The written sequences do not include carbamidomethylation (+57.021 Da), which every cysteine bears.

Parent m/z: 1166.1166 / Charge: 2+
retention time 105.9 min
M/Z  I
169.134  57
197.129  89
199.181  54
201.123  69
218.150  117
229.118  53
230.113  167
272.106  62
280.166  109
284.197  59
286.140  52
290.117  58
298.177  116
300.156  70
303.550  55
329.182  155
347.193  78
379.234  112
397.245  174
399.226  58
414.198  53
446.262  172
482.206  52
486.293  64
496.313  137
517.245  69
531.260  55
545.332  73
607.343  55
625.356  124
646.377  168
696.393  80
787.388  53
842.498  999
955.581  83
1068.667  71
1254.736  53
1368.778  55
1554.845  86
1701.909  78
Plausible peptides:
1. IGMTQVFGENGELIPVTVVEAK [99%]
Mods: none
Elemental formula: C104H171N25O33S
Calculated monoisotopic mass: 2330.2192 Da
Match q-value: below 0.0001
Protein match: Large ribosomal subunit protein uL3 (rplC, P60448)
Position in protein: 10-31
Taxon: Staphylococcus aureus
Precursor neutral mass: 2330.219 Da
Peaks accounted for: 218.15 -> y2 +AK, 347.19 -> y3 +E, 446.26 -> y4 +V, 545.33 -> y5 +V, 646.38 -> y6 +T, 842.50 -> y8 +PV, 955.58 -> y9 +I, 1068.67 -> y10 +L, 1254.74 -> y12 +GE, 1368.78 -> y13 +N, 1554.85 -> y15 +GE, 1701.91 -> y16 +F, 531.26 -> b5, 201.12 -> y2-NH3, 329.18 -> y3-H2O, 169.13 -> internal PV-CO, 197.13 -> internal PV, 229.12 -> internal VE, 230.11 -> internal TQ, 272.11 -> internal GMT-H2O, 280.17 -> internal PVT-H2O, 290.12 -> internal GMT, 298.18 -> internal PVT, 300.16 -> internal GEL, 397.25 -> internal PVTV, 399.23 -> internal VVEA, 414.20 -> internal NGEL, 496.31 -> internal PVTVV, 625.36 -> internal PVTVVE

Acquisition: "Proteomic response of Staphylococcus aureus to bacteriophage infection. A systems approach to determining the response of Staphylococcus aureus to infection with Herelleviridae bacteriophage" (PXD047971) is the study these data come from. Sample species: Staphylococcus aureus. Conditions of this sample: strain: SA191REV (sequence type 239); material: cells; medium: LB. The digesting enzyme was trypsin. Analysis was carried out on Q Exactive HF.